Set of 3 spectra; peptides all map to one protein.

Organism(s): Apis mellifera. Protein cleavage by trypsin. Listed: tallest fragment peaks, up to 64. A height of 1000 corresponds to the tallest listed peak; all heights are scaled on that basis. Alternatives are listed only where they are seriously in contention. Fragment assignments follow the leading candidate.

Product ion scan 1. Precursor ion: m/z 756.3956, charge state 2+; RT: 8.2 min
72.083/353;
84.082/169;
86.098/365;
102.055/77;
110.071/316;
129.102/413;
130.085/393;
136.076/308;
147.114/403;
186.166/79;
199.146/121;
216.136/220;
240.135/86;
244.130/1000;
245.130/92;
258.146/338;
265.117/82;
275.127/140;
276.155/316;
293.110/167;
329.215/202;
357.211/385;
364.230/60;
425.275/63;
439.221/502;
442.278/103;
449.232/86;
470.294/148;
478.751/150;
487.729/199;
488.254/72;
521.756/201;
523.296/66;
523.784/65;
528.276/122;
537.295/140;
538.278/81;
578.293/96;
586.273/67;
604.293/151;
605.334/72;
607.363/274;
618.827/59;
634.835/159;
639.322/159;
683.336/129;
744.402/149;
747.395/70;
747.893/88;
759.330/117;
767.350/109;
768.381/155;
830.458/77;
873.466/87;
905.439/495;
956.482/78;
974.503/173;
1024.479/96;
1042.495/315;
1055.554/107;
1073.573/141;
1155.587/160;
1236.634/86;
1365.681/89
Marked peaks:
- 147.114: y1+ +K
- 276.155: y2+ +E
- 439.221: y3+ +Y
- 538.278: y4+ +V
- 639.322: y5+ +T
- 768.381: y6+ +E
- 905.439: y7+ +H
- 1042.495: y8+ +H
- 521.756: y8++
- 1155.587: y9+ +L
- 578.293: y9++
- 634.835: y10++ +I
- 244.130: b3+ +SGV
- 357.211: b4+ +I
- 470.294: b5+ +L
- 607.363: b6+ +H
- 744.402: b7+ +H
- 873.466: b8+ +E
- 974.503: b9+ +T
- 1073.573: b10+ +V
- 537.295: b10++
- 1236.634: b11+ +Y
- 618.827: b11++
- 1365.681: b12+ +E
- 683.336: b12++
- 129.102: y1-H2O+
- 130.085: y1-NH3+
- 258.146: y2-H2O+
- 1024.479: y8-H2O+
- 956.482: b9-H2O+
- 478.751: b9-H2O++
- 1055.554: b10-H2O+
- 528.276: b10-H2O++
- 216.136: a3+
- 329.215: a4+
- 747.395: precursor-H2O++
- 747.893: precursor-NH3++
- 265.117: int YE-CO
- 275.127: int HH
- 293.110: int YE
- 364.230: int ILH
- 72.083: Imm-V
- 84.082: Imm-K-NH3
- 86.098: Imm-L/I
- 102.055: Imm-E
- 110.071: Imm-H
- 136.076: Imm-Y
- 245.130: b3+ isotope
Peptide: SGVILHHETVYEK (confident, 99%)

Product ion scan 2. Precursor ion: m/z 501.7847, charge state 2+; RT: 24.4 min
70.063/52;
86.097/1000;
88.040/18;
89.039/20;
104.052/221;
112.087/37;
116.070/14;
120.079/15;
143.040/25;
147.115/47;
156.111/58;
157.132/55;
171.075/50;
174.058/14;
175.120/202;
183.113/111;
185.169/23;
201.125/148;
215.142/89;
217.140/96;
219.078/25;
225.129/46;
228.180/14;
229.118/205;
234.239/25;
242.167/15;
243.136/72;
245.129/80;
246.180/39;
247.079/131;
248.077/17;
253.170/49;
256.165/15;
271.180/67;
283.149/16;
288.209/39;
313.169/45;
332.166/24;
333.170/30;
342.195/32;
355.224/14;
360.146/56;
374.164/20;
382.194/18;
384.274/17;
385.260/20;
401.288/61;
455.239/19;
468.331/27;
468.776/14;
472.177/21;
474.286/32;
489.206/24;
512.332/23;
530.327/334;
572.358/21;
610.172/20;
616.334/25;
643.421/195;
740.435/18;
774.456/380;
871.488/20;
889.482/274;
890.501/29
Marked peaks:
- 175.120: y1+ +R
- 288.209: y2+ +L
- 401.288: y3+ +L
- 530.327: y4+ +E
- 643.421: y5+ +I
- 774.456: y6+ +M
- 889.482: y7+ +D
- 229.118: b2+ +ID
- 271.180: y2-NH3+
- 512.332: y4-H2O+
- 871.488: y7-H2O+
- 455.239: b4-H2O+
- 201.125: a2+
- 332.166: a3+
- 215.142: int IE-CO
- 217.140: int MI-CO
- 219.078: int DM-CO
- 243.136: int IE
- 245.129: int MI
- 247.079: int DM
- 489.206: int DMIE
- 86.097: Imm-L/I
- 88.040: Imm-D
- 104.052: Imm-M
- 112.087: Imm-R-NH3
Peptide: IDMIELLR (confident, 99%)

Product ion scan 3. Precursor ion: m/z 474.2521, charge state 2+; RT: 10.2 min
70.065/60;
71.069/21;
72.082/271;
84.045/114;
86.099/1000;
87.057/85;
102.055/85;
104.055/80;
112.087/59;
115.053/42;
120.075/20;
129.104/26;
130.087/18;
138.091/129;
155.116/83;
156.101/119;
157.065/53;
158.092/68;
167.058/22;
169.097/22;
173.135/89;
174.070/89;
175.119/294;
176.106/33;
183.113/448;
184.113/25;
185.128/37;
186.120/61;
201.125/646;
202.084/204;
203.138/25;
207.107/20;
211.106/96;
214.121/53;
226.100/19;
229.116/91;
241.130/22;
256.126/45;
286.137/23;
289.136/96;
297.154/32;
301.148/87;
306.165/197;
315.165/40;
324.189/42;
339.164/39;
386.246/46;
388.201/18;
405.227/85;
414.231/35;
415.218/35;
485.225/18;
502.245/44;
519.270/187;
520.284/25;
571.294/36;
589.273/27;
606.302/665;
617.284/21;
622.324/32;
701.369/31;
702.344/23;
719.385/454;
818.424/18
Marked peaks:
- 175.119: y1+ +R
- 405.227: y3+ +VM
- 519.270: y4+ +N
- 606.302: y5+ +S
- 719.385: y6+ +L
- 229.116: b2+ +EV
- 158.092: y1-NH3+
- 289.136: y2-NH3+
- 388.201: y3-NH3+
- 502.245: y4-NH3+
- 589.273: y5-NH3+
- 701.369: y6-H2O+
- 211.106: b2-H2O+
- 324.189: b3-H2O+
- 102.055: a1+
- 201.125: a2+
- 186.120: int NV-CO
- 202.084: int SN
- 214.121: int NV
- 297.154: int LSN-H2O
- 301.148: int SNV
- 315.165: int LSN
- 414.231: int VLSN
- 72.082: Imm-V
- 84.045: Imm-E-H2O
- 86.099: Imm-L/I
- 87.057: Imm-N
- 104.055: Imm-M
- 112.087: Imm-R-NH3
Peptide: EVLSNVMR (confident, 99%)

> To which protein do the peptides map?
Fructose-bisphosphate aldolase (LOC725455, A0A7M7MTN4).

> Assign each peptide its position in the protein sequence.
SGVILHHETVYEK (92-104), IDMIELLR (109-116), EVLSNVMR (225-232).

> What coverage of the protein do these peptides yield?
Covered residues: 29/369 (8%).